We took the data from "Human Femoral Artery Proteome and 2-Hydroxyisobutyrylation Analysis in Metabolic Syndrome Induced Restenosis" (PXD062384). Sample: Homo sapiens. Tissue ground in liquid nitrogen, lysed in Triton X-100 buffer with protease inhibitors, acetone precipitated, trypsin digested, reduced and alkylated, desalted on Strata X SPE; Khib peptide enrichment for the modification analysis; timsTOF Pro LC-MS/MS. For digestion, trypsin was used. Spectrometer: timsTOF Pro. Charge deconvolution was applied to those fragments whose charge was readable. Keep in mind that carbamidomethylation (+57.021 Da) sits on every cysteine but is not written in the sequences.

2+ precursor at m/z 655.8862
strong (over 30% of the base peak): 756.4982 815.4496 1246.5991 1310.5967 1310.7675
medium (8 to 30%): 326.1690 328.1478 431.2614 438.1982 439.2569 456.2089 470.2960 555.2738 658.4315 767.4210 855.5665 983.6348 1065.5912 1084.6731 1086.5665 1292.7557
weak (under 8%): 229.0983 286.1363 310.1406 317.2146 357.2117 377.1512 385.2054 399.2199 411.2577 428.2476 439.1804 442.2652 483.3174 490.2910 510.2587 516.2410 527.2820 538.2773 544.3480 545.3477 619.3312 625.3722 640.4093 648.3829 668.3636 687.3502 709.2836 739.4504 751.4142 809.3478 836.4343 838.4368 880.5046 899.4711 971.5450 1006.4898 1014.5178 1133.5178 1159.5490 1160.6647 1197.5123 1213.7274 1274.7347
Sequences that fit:
  PETQVVLINAVK | secure
Molecular formula: C59H103N15O18
Error: -2.1 ppm
Matched intensity: 51%
Bonds covered: 9 of 11
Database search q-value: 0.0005
Source protein: Talin-1 (TLN1, Q9Y490)
Location: 2074-2085
Organism: Homo sapiens
Observed mass: 1309.758 Da
Order not fixed by the main ion series: V6-L7, V11-K12
Annotation:
  317.2146 y3
  431.2614 y4
  544.3480 y5
  756.4982 y7
  855.5665 y8
  983.6348 y9
  1084.6731 y10
  1213.7274 y11
  328.1478 b3
  456.2089 b4
  555.2738 b5
  767.4210 b7
  880.5046 b8
  1065.5912 b10
  640.4093 y6-NH3
  310.1406 b3-H2O
  438.1982 b4-H2O
  439.1804 b4-NH3
  527.2820 a5
  1310.7675 precursor
  428.2476 internal-TQVV